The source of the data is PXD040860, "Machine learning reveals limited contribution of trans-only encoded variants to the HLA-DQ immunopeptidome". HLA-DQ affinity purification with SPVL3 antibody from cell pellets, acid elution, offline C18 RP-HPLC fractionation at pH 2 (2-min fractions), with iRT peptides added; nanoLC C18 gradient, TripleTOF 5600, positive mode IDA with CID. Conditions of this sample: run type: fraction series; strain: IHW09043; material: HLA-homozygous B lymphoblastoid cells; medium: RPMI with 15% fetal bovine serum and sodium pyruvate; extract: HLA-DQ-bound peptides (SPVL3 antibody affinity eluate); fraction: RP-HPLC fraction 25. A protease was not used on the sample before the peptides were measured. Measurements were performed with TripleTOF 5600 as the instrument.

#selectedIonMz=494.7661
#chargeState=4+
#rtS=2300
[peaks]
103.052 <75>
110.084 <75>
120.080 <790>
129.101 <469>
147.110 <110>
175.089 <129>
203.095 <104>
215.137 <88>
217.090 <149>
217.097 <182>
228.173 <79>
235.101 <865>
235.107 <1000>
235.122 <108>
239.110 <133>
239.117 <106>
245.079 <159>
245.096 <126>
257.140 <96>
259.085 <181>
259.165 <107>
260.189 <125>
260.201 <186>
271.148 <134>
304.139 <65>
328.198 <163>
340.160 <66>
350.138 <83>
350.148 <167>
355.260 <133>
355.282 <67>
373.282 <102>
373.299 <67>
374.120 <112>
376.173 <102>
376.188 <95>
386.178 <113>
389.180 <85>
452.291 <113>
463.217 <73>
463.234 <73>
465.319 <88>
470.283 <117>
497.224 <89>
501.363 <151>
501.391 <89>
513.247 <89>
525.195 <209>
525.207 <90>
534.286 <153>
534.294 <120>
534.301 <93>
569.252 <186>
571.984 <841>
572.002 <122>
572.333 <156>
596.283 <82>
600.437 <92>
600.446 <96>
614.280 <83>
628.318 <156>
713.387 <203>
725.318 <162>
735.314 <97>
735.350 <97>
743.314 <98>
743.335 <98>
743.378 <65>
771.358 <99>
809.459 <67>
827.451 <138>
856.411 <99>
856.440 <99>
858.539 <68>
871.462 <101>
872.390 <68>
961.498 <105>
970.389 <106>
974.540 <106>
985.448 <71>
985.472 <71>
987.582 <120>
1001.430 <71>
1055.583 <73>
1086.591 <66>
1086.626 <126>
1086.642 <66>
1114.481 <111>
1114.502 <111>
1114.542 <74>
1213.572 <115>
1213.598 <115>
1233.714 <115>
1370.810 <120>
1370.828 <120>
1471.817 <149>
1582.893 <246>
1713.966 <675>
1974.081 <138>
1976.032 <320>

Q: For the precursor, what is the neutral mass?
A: Applying (m/z − 1.00728) × 4 yields 1975.035 Da.

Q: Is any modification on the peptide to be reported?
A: No modification to report.

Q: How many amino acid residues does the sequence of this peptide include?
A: 16 residues long.

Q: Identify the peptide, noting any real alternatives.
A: DFLETHFLDEEVKLIK
Chance of being right: 0.99

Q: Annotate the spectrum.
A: y1 = 147.110; y2 = 260.201; y3 = 373.282; y5 = 600.446; y7 = 858.539; y9 = 1086.642; y10 = 1233.714; y12 = 1471.817; y13^3 = 534.294; y14 = 1713.966; y14^3 = 571.984; b3 = 376.188; b6 = 743.335; y1-H2O = 129.101; b2-H2O = 245.096; b6-H2O = 725.318; b7-H2O = 872.390; b8-H2O = 985.472; a2 = 235.107; parent = 1976.032; internal DEE = 374.120; internal THF = 386.178; internal HFLD = 513.247; Imm-F = 120.080

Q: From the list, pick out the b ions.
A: b3 and b6.

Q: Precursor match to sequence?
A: Against the calculated m/z of 494.7648, the error is +2.6 ppm.

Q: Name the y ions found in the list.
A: y1, y2, y3, y5, y7, y9, y10, y12, y13 and y14.

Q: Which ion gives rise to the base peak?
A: m/z 235.107 = a2; the first 2 residues (DF), charge 1+, minus CO.